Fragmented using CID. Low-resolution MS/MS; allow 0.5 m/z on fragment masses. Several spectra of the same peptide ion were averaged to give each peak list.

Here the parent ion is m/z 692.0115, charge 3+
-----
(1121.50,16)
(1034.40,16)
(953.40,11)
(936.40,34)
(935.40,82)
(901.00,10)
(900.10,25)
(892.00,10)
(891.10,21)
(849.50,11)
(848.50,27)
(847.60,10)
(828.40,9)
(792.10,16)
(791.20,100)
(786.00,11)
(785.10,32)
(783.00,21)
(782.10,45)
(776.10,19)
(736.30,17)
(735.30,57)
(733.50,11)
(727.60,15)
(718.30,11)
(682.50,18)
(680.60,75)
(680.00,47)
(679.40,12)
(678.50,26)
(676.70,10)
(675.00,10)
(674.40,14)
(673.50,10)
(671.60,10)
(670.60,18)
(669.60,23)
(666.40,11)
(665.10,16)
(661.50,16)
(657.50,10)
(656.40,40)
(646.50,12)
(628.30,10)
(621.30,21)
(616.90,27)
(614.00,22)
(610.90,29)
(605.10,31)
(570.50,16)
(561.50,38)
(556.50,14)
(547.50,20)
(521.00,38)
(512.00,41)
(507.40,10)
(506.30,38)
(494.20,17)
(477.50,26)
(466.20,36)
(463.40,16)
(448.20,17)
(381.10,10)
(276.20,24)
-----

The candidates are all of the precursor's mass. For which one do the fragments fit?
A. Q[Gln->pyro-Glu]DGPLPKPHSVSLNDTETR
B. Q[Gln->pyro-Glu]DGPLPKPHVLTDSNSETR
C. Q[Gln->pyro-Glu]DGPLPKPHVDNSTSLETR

Answer A: Q[Gln->pyro-Glu]DGPLPKPHSVSLNDTETR. Tally of matched b and y ions: 23 for A, 14 for B and 14 for C.

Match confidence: high
Peak identities:
y14^2+	791.20
y8	935.40
y6	735.30
b10-18^2+	512.00
y4	506.30
b10^2+	521.00
y10^2+	561.50
y8 iso1	936.40
b15^2+	785.10
y7	848.50
y17^3+	616.90
y12^2+	678.50
b9^2+	477.50
b17^2+	900.10
y2	276.20
b12^2+	614.00
b17-18^2+	891.10
y5	621.30
b15-18^2+	776.10
b5	494.20
y6 iso1	736.30
b13-18^2+	661.50
y10	1121.50
b11^2+	570.50
y9	1034.40
b14^2+	727.60
b9	953.40
y6-17 or b14-18^2+	718.30
y7 iso1	849.50
y4 iso1	507.40
b4	381.10
y15^2+	847.60